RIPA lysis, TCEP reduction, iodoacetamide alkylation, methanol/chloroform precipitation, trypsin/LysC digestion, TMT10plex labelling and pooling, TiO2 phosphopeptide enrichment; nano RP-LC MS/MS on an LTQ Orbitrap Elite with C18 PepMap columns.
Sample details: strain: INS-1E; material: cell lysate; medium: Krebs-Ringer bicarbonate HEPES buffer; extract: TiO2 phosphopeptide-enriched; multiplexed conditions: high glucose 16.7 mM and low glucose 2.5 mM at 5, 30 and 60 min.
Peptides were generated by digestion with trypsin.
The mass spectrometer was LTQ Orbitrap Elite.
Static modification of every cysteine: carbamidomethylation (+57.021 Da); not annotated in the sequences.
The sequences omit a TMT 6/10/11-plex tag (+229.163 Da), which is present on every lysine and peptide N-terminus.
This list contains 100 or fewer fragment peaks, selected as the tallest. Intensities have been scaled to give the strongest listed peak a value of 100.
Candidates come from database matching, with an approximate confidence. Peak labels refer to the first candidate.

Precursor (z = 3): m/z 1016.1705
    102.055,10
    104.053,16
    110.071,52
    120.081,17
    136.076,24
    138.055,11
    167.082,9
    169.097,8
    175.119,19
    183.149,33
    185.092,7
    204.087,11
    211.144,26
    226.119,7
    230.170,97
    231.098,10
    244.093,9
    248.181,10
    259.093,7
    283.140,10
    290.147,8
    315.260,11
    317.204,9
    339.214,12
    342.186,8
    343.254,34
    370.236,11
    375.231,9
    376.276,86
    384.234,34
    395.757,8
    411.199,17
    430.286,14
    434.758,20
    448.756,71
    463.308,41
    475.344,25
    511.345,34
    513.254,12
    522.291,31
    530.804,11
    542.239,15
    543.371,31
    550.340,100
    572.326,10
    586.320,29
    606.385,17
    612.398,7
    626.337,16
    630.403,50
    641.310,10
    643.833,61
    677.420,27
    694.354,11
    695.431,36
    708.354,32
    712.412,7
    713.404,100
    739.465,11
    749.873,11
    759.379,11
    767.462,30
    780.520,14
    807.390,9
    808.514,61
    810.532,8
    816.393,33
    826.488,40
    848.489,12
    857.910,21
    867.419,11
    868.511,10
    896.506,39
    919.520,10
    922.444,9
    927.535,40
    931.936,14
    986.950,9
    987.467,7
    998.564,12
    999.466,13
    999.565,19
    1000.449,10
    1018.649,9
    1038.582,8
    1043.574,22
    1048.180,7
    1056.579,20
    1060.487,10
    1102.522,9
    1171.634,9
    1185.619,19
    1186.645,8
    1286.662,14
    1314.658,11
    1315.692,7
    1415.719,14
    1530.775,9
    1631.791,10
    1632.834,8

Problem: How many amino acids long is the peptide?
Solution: 22 residues in total.

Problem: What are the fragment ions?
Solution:
  376.28 y1 +K
  463.31 y2 +S
  550.34 y3 +S
  713.40 y4 +Y
  826.49 y5 +L
  927.54 y6 +T
  1056.58 y7 +E
  1185.62 y8 +E
  1314.66 y9 +E
  317.20 b1 +S
  430.29 b2 +L
  543.37 b3 +L
  630.40 b4 +S
  767.46 b5 +H
  384.23 b5(2+)
  896.51 b6 +E
  448.76 b6(2+)
  1043.57 b7 +F
  522.29 b7(2+)
  1171.63 b8 +Q
  586.32 b8(2+)
  1286.66 b9 +D
  643.83 b9(2+)
  708.35 b10(2+) +E
  1631.79 b12 +TD
  816.39 b12(2+)
  1060.49 b16(2+)
  612.40 b4-H2O
  375.23 b5-H2O(2+)
  749.87 b11-H2O(2+)
  807.39 b12-H2O(2+)
  857.91 b13-H2O(2+)
  986.95 b15-H2O(2+)
  739.47 a5
  868.51 a6
  231.10 internal ET
  244.09 internal QD
  259.09 internal EE
  542.24 internal HEFQ
  102.06 immonium E
  110.07 immonium H
  120.08 immonium F
  136.08 immonium Y
  230.17 tag ion

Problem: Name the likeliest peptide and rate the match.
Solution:
  SLLSHEFQDETDTEEETLYSSK - 99%

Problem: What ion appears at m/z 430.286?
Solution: m/z: 430.286 | Ion: b2 | Description: the first 2 residues (SL), charge 1+

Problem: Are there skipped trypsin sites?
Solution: No missed sites.